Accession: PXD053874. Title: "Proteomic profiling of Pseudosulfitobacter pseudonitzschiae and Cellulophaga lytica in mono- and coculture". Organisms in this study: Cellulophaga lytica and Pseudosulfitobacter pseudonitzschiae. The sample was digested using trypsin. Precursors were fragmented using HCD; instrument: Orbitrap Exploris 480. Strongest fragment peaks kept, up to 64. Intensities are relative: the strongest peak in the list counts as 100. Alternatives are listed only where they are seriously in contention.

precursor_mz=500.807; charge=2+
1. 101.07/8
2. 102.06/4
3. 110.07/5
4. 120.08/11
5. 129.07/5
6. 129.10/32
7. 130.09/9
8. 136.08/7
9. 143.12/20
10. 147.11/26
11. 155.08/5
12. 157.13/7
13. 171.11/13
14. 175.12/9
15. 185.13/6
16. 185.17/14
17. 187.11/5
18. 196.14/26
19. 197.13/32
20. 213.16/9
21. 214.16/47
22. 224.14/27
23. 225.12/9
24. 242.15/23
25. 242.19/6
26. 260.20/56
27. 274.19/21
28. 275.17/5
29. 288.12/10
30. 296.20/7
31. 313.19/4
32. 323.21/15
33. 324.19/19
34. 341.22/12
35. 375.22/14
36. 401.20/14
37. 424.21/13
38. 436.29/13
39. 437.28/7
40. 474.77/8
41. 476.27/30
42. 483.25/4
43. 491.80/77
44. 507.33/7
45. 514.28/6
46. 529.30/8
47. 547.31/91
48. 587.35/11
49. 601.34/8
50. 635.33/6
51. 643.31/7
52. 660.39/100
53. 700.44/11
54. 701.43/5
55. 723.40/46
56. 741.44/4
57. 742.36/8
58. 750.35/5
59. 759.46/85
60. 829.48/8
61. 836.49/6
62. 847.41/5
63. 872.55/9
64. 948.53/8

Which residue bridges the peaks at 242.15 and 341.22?
The spacing comes out at 99.07. That corresponds to valine (V), residue mass 99.07.

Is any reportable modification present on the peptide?
No.

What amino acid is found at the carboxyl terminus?
Lysine, written K.

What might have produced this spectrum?
QLVLATDLK
Chance of being right: 99%

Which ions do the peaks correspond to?
y6 660.39
y5 547.31
y7 759.46
p-H2O^2 491.80
y2 260.20
a2 214.16
b7-H2O 723.40
y1-H2O 129.10
y4 476.27
b2-H2O 224.14
y1 147.11
b2 242.15
b3-NH3 324.19
b3-H2O 323.21
int LATD 401.20
y3 375.22
int LV-CO 185.17
b4-H2O 436.29
b3 341.22
int ATD 288.12
int LV 213.16
b2-NH3 225.12
y8 872.55
y1-NH3 130.09
a1 101.07
y5-H2O 529.30
b4-NH3 437.28
b5-H2O 507.33
int LA-CO 157.13
b8-H2O 836.49
y2-H2O 242.19
int LA 185.13

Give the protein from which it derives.
UspA domain-containing protein (Celly_2045, F0RDV6, Cellulophaga lytica), residues 157 to 165.